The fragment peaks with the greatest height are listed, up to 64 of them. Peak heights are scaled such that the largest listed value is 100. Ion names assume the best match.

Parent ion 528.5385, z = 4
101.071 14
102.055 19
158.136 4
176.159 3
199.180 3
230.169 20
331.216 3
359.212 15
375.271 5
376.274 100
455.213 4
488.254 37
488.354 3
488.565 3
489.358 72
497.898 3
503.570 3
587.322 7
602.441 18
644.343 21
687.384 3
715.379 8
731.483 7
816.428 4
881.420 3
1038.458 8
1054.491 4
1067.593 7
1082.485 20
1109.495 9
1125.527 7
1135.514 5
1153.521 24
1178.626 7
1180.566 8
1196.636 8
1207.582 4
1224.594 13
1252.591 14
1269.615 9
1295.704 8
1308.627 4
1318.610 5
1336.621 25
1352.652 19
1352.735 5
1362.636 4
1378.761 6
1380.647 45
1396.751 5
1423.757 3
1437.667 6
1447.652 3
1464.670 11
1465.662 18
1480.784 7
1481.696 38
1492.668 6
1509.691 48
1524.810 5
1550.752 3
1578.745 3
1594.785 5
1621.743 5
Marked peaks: y1 +K(+229.16) at 376.274, y2 +I at 489.358, y3 +L at 602.441, y4 +E at 731.483, y8 at 1196.636, y9 +V at 1295.704, y10 +T at 1396.751, y12 +GA at 1524.810, b1 +(+229.16)-E at 359.212, b2 +E at 488.254, b3 +V at 587.322, b4 +G at 644.343, b5 +A at 715.379, b6 +T at 816.428, b8 +VE(+37.95) at 1082.485, b9 +A at 1153.521, b10 +V at 1252.591, b11 +Q at 1380.647, b12 +E at 1509.691, y8-H2O at 1178.626, b9-H2O at 1135.514, b11-H2O at 1362.636, b12-NH3 at 1492.668, a1 at 331.216, a5 at 687.384, a8 at 1054.491, a9 at 1125.527, a10 at 1224.594, a11 at 1352.652, a12 at 1481.696, imm Q at 101.071, imm E at 102.055, cleaved tag at 230.169
Proposed sequence: (+229.16)-EEVGATVEAVQELIK(+229.16) plus a calcium ion in place of two protons (+37.947 Da), site not determined, 90%
Organism: Nematostella vectensis | Neutral mass: 2110.125 Da

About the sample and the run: Taxonomy: Nematostella vectensis. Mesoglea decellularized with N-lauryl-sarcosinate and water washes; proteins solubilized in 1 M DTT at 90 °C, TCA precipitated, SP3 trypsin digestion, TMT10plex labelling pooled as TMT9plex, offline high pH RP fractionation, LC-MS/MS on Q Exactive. The sample: material: decellularized mesoglea (extracellular matrix). Proteins were subjected to digestion with trypsin. Instrument for these spectra: Q Exactive.